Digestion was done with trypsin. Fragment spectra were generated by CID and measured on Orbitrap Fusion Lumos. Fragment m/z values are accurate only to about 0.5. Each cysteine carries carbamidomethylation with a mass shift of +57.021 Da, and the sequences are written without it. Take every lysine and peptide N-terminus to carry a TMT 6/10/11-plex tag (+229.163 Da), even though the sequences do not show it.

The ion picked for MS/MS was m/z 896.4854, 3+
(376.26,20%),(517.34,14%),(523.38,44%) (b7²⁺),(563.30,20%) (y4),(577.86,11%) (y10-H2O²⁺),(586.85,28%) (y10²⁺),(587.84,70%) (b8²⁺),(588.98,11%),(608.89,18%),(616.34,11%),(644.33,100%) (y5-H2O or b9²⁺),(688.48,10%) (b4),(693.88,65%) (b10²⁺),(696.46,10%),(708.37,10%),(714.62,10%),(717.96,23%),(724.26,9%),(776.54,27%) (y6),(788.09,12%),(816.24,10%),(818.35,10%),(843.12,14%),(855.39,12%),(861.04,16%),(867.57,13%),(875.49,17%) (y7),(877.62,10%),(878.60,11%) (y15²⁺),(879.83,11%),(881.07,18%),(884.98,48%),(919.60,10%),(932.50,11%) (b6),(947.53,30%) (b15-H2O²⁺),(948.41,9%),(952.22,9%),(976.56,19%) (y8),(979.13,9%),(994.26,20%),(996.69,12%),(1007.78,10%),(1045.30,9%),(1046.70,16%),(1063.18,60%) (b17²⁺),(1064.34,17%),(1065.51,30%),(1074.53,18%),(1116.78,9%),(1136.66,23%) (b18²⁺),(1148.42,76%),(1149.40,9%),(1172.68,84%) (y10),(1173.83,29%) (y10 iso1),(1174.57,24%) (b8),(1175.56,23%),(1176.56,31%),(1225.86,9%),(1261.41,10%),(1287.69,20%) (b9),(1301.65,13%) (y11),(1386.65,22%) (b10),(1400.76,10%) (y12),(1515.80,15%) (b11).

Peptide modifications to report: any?
Nope.

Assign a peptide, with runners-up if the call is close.
TPPYEDLEIVEPVTVNVFLQR
Conf.: 99%
Next best: none close

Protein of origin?
Transcription factor RelB (RELB, Q01201), residues 363 to 383.

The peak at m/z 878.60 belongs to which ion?
The signal at m/z 878.60 corresponds to y15²⁺, namely the last 15 residues (LEIVEPVTVNVFLQR), charge 2+.

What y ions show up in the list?
y4, y6, y7, y8, y10, y11, y12 and y15.

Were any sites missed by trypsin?
None were missed.